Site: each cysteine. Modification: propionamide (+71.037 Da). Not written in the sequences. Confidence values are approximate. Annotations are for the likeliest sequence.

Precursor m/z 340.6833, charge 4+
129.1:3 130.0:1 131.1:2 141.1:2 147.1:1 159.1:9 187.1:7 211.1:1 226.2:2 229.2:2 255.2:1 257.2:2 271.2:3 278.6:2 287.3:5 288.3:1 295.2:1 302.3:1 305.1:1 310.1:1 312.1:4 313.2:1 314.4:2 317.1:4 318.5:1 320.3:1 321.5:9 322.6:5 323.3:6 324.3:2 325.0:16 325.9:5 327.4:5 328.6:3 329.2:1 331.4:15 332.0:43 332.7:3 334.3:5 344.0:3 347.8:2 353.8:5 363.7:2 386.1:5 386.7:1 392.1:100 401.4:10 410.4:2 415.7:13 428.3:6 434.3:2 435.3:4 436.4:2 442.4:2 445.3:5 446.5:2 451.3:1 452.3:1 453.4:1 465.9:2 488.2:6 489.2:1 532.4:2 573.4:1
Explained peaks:
- 445.3: y4
- 401.4: y7++ +DIK
- 465.9: y8++ +E
- 392.1: y10+++ +DK
- 415.7: y11+++ +A
- 187.1: b2 +DA
- 325.0: b9+++
- 159.1: a2
- 446.5: y4 iso1
Candidates: {"DADKEDIKGQIK": "high, 99%"}
Modified residues: none; Species: Clostridioides difficile; Observed mass: 1358.704 Da

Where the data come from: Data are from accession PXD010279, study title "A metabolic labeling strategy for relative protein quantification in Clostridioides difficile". Organism: Clostridioides difficile 630. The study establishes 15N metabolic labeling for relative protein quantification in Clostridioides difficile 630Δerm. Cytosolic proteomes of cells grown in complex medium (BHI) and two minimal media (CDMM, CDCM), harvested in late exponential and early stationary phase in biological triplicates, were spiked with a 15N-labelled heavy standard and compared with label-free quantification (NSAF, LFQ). Conditions of this sample: strain: 630Δerm; material: cells; extract: cytosolic protein fraction; medium: brain heart infusion (BHI) complex medium; time: late exponential phase; internal standard: 15N-labelled cells grown on 15N-CDCM. Enzyme used for proteolysis: trypsin. MS/MS on LTQ Orbitrap Velos, fragmentation by CID. The fragment scans are low resolution (about ±0.5 m/z).